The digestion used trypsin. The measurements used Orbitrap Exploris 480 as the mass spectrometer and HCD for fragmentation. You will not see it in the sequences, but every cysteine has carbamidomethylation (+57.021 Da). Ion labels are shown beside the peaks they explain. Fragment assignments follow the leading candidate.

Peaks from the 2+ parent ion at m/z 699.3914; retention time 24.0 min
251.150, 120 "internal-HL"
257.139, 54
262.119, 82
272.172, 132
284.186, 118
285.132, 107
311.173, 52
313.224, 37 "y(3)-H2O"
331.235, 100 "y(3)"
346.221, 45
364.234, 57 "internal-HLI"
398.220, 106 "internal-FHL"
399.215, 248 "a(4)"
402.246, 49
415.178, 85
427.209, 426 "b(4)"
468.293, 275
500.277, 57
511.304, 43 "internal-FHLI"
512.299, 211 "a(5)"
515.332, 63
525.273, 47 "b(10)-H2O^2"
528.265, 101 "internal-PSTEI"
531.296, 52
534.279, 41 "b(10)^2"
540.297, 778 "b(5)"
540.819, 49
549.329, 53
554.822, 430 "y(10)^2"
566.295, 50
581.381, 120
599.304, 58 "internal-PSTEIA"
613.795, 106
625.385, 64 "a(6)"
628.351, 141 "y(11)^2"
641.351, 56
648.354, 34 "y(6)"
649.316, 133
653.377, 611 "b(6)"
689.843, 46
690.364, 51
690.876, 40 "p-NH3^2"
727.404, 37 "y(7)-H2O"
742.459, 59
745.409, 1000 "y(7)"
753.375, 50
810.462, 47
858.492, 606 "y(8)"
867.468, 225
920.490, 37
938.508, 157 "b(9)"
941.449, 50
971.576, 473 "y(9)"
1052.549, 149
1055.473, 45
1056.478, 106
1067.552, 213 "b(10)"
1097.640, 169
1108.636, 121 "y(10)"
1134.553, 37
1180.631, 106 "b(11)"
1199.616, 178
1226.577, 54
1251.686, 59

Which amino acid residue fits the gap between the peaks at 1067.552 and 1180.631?
gap=113.079; residue=leucine or isoleucine (L/I); residue mass=113.084

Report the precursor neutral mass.
Applying (m/z − 1.00728) × 2 yields 1396.768 Da.

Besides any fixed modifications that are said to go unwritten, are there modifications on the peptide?
No.

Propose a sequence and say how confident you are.
1. AAFHLIPSTEIAK - almost certain

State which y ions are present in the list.
y3, y6, y7, y8, y9, y10 and y11.

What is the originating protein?
Alkaline phosphatase (MXAN_1389, Q1DCH7), residues 700 to 712.